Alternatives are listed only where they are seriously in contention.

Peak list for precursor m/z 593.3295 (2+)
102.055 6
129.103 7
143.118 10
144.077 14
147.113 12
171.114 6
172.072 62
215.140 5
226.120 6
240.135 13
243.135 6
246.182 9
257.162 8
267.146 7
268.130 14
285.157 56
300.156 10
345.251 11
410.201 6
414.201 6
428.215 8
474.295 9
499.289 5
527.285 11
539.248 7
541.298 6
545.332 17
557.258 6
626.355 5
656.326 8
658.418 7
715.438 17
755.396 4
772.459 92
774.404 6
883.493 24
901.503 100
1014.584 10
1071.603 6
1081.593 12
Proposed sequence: NGLEGGLAEVVK (high)
Molecular formula: C51H88N14O18; Mass error: +3.7 ppm; Matched intensity: 84%; Cleavages seen: 11 of 11; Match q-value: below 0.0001; From protein: cytochrome-c3 hydrogenase (hysB, Q72AS4); Measured neutral mass: 1184.644 Da
Peak identities:
102.055,imm(E)
129.103,y1-H2O
143.118,internal GL-CO
144.077,a2
147.113,y1
171.114,internal GL
172.072,b2
215.140,internal LE-CO
243.135,internal LE
246.182,y2
257.162,a3
267.146,b3-H2O
268.130,b3-NH3
285.157,b3
300.156,internal GLE
345.251,y3
414.201,b4
474.295,y4
499.289,y10-NH3²⁺
545.332,y5
658.418,y6
715.438,y7
772.459,y8
883.493,y9-H2O
901.503,y9
1014.584,y10
1071.603,y11

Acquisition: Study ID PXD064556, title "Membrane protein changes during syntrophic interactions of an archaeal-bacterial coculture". Species listed for the study: Nitratidesulfovibrio vulgaris str. Hildenborough and Methanococcus maripaludis S2. The protease used was trypsin. Precursors were fragmented using HCD; instrument: Orbitrap Exploris 480.